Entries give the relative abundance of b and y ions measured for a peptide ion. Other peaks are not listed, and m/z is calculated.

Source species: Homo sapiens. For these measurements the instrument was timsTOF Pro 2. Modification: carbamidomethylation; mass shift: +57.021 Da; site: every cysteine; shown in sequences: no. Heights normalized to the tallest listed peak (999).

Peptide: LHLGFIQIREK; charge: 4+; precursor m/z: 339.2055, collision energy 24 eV
337.203,480 y5++; 421.256,999 b4; 545.341,511 y4; 673.399,503 y5;
786.483,610 y6

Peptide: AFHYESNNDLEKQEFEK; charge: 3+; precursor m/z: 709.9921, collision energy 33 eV
356.172,401 b3; 423.224,502 y3; 525.777,748 y8++; 539.715,999 b9++;
648.278,490 b5; 680.325,544 y5; 735.310,461 b6; 788.855,515 b13++;
805.371,508 y13++; 808.420,329 y6; 853.376,724 b14++; 886.902,473 y14++;
937.463,515 y7; 955.432,347 y15++; 991.432,628 b16++; 1078.422,413 b9;
1191.506,562 b10

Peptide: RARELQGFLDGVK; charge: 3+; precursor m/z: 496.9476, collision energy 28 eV
303.203,697 y3; 479.764,586 b8++; 536.307,351 b9++; 593.820,466 b10++;
622.331,999 b11++; 626.373,360 b5; 671.865,634 b12++; 735.404,682 y7;
958.522,115 b8

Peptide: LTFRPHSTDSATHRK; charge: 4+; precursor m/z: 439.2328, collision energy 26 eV
306.682,919 y5++; 440.273,678 y3; 501.752,999 y9++; 518.309,642 b4;
528.267,416 b9++; 541.320,642 y4; 612.358,809 y5; 699.390,489 y6;
814.417,685 y7; 915.464,766 y8; 1002.496,139 y9

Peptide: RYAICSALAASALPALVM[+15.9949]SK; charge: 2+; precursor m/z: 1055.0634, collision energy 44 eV
381.180,979 y3; 751.356,838 b6; 761.423,999 y7; 822.393,959 b7;
935.477,717 b8; 1032.576,848 y10; 1348.704,515 b13

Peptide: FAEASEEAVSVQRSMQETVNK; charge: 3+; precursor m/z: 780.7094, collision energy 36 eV
348.155,839 b3; 419.193,808 b4; 461.272,432 y4; 506.225,481 b5;
610.806,999 y10++; 703.856,931 y12++; 718.373,333 y6; 753.391,524 y13++;
764.310,389 b7; 788.909,789 y14++; 835.347,555 b8; 853.431,592 y15++;
917.952,407 y16++; 934.415,314 b9; 961.468,604 y17++; 996.986,820 y18++;
1021.447,426 b10; 1061.508,771 y19++; 1097.026,481 y20++; 1097.508,759 b20++;
1404.675,469 b13

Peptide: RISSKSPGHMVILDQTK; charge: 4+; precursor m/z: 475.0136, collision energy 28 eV
248.160,423 y2; 270.192,417 b2; 302.669,576 y5++; 330.195,870 b6++;
357.224,764 b3; 376.219,705 y3; 407.233,394 b8++; 444.257,464 b4;
475.762,999 b9++; 491.246,676 y4; 541.282,694 b10++; 571.305,817 y10++;
572.351,746 b5; 590.816,729 b11++; 604.330,370 y5; 619.832,664 y11++;
647.358,605 b12++; 659.383,558 b6; 663.348,617 y12++; 703.900,658 b13++;
717.414,629 y6; 727.395,323 y13++; 813.458,282 b8; 814.427,353 y15++;
816.483,400 y7; 947.523,817 y8; 950.517,564 b9

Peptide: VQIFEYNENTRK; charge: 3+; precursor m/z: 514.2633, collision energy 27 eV
228.134,230 b2; 303.214,187 y2; 341.218,54 b3; 462.730,356 y7++;
518.305,271 y4; 527.252,602 y8++; 600.786,999 y9++; 617.329,233 b5;
647.347,236 y5; 657.328,530 y10++; 721.357,410 y11++; 761.390,264 y6;
924.453,336 y7; 1053.496,230 y8; 1200.564,225 y9

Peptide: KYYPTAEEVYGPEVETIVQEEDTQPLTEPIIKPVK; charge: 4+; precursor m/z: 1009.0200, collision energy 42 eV
343.234,483 y3; 455.229,760 b3; 471.329,838 y4; 491.729,793 b8++;
617.892,638 y11++; 622.795,651 b10++; 651.306,999 b11++; 653.329,445 b5;
724.366,999 b6; 764.354,593 b13++; 789.959,593 y14++; 794.550,593 y7;
813.888,580 b14++; 853.409,541 b7; 854.480,509 y15++; 878.409,870 b15++;
919.001,483 y16++; 923.592,258 y8; 928.933,638 b16++; 982.452,535 b8;
983.031,619 y17++; 985.475,412 b17++; 1024.640,509 y9; 1032.565,593 y18++;
1035.009,593 b18++; 1081.520,303 b9; 1089.107,670 y19++; 1139.631,464 y20++;
1204.152,561 y21++; 1234.777,329 y11; 1244.583,354 b10; 1253.686,232 y22++;
1301.605,419 b11; 1366.734,516 y24++; 1476.776,516 y26++

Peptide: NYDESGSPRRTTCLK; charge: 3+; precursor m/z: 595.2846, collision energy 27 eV
393.140,237 b3; 588.319,336 y10++; 631.835,320 y11++; 696.357,369 y12++;
753.870,435 y13++; 819.370,326 b14++; 835.402,999 y14++